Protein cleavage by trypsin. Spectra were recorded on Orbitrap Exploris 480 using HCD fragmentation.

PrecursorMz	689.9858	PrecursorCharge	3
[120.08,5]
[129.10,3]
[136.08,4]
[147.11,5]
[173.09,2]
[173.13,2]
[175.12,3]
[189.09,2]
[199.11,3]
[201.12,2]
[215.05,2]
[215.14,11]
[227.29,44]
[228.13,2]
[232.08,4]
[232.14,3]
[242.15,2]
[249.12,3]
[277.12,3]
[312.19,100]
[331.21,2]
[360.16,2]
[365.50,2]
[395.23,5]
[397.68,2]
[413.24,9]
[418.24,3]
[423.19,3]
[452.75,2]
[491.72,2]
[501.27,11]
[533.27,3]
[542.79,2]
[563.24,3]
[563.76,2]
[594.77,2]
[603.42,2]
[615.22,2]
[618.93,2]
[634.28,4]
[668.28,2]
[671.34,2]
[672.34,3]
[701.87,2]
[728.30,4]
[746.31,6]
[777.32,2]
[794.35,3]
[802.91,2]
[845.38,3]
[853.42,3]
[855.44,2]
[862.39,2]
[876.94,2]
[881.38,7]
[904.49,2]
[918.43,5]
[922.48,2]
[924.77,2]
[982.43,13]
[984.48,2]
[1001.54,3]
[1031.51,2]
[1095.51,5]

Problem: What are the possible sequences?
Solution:
1. AC[Carbamidomethyl]NDATLVQITSNM[Oxidation]DSVGR | 99%

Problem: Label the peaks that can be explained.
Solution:
175.12: y1
232.08: b2
232.14: y2
331.21: y3
397.68: y7++
418.24: y4
491.72: y9++
533.27: y5
615.22: b6-H2O
728.30: b7-H2O
746.31: b7
777.32: y7-NH3
794.35: y7
845.38: b8
881.38: y8
918.43: y9-CH4SO
982.43: y9
1031.51: y10-CH4SO
1095.51: y10

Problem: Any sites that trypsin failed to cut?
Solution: No missed sites.

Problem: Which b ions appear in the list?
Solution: b2, b7 and b8.

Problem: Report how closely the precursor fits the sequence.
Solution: Expected m/z 689.9860; deviation -0.3 ppm.